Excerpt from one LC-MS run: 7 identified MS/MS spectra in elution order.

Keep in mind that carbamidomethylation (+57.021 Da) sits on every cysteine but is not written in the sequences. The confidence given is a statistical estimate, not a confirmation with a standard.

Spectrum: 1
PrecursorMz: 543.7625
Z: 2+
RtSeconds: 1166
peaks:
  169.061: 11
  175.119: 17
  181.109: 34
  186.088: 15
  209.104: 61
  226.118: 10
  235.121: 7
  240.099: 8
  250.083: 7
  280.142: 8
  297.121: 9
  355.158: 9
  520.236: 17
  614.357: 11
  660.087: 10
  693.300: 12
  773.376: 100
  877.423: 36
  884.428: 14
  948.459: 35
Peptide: GQQPGVTEDR (confidence 0.90)
Fragment assignments: b2-NH3 169.061, y1 175.119, b2 186.088, internal-QP 226.118, b3-NH3 297.121, y4 520.236, y7 773.376, y8-NH3 884.428

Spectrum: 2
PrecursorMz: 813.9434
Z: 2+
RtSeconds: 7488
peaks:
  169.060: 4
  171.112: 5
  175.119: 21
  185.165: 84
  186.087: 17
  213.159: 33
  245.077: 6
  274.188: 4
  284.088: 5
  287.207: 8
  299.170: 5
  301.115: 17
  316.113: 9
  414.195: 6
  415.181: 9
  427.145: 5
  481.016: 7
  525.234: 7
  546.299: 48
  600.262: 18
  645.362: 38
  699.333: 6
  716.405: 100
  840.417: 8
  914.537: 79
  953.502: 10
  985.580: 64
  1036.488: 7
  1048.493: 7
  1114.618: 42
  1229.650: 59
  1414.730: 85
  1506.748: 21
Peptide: VIGQDEAVVAVSNAVR (confidence 0.99)
Fragment assignments: internal-IG 171.112, y1 175.119, a2 185.165, internal-GQ 186.087, b2 213.159, internal-DE 245.077, y2 274.188, internal-IGQ 299.170, internal-GQD 301.115, internal-DEA 316.113, internal-DEAV 415.181, y5 546.299, y6 645.362, y7 716.405, y9 914.537, y10 985.580, y11 1114.618, y12 1229.650, y14 1414.730

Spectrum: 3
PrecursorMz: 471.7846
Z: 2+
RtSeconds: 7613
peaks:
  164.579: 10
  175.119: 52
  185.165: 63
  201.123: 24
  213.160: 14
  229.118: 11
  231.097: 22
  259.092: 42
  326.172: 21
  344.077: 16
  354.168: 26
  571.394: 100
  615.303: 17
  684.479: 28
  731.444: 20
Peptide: EEIVALLR (confidence 0.90)
Fragment assignments: y1 175.119, internal-IV-CO 185.165, internal-IV 213.160, a2 231.097, b2 259.092, b3-H2O 354.168, y5 571.394, y6 684.479

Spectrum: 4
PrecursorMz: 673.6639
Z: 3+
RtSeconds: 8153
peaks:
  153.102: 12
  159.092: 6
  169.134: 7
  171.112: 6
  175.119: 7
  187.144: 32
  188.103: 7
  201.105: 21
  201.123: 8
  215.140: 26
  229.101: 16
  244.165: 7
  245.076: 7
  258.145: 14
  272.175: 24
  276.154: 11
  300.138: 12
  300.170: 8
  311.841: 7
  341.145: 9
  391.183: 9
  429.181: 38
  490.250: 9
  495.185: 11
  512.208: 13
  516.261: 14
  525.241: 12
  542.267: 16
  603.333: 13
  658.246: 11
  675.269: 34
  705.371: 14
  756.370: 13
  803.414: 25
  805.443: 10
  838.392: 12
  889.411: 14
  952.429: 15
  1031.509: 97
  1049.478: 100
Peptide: LTPENGNYVPMAEIVDEK (confidence 0.90)
Fragment assignments: a2 187.144, b2 215.140, y2-H2O 258.145, y2 276.154, internal-PMA 300.138, internal-PEN 341.145, y3 391.183, internal-PMAE 429.181, y4 490.250, internal-PENGN 512.208, y9(2+) 516.261, internal-PMAEI 542.267, y5 603.333, internal-PENGNY 675.269, y7 803.414, b8 889.411, y9 1031.509

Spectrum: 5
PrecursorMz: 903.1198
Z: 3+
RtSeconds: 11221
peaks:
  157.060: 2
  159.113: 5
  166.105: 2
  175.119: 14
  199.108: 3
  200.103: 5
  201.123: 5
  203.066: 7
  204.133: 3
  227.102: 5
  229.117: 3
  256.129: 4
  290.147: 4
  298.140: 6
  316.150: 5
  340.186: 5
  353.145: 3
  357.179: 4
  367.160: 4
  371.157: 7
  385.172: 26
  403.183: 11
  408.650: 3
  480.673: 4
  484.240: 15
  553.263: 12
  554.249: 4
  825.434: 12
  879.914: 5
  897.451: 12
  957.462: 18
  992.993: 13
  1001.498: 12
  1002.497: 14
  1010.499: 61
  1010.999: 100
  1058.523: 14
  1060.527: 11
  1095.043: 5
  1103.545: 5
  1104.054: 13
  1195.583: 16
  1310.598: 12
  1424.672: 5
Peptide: SDLSVSVPELGSLLDHTGPLAEAEDR (confidence 0.90)
Fragment assignments: y1 175.119, internal-PE-CO 199.108, internal-LS 201.123, b2 203.066, internal-PE 227.102, internal-DL 229.117, internal-TGP 256.129, y2 290.147, b3-H2O 298.140, b3 316.150, internal-PEL 340.186, b4-H2O 385.172, b4 403.183, b5-H2O 484.240, b16(2+) 825.434, y17(2+) 897.451, y9 957.462, y19-H2O(2+) 1001.498, y19(2+) 1010.499, y19(2+) M+1 1010.999, y10 1058.523, y21-NH3(2+) 1095.043, y21(2+) 1103.545, y11 1195.583, y12 1310.598

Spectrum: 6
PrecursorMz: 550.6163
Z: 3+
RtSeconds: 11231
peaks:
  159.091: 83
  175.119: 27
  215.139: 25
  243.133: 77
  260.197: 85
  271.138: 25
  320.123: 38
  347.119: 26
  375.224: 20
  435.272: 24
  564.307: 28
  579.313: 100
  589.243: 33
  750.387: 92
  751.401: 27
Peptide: IEWCLQQLGFDLK (confidence 0.90)
Fragment assignments: W immonium 159.091, a2 215.139, b2 243.133, y2 260.197, internal-GFD 320.123, internal-WC 347.119, y3 375.224, y5 579.313, b4 589.243

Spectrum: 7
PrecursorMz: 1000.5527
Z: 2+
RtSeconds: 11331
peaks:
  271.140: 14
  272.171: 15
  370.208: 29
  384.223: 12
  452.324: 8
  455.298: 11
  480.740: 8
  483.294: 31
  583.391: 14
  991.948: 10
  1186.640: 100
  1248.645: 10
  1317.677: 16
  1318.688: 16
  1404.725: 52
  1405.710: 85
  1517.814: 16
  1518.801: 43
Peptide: AAVGALISMPEYVDVIVPR (confidence 0.90)
Fragment assignments: y2 272.171, b5 370.208, a6 455.298, b6 483.294, y5 583.391, y10 1186.640, y11 1317.677, y11 M+1 1318.688, y12 1404.725, y13 1517.814

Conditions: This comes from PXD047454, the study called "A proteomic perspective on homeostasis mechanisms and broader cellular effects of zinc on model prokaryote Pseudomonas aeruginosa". Origin (species): Pseudomonas aeruginosa PAO1. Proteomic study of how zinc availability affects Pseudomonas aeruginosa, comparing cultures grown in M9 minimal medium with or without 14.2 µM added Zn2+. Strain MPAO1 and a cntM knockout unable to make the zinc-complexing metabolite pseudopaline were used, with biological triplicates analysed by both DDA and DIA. Recorded for this sample: material: cells; medium: M9 minimal medium; time: 16 h (mid-log phase). Enzymatic digestion was performed using trypsin. Instrument of acquisition: Q Exactive.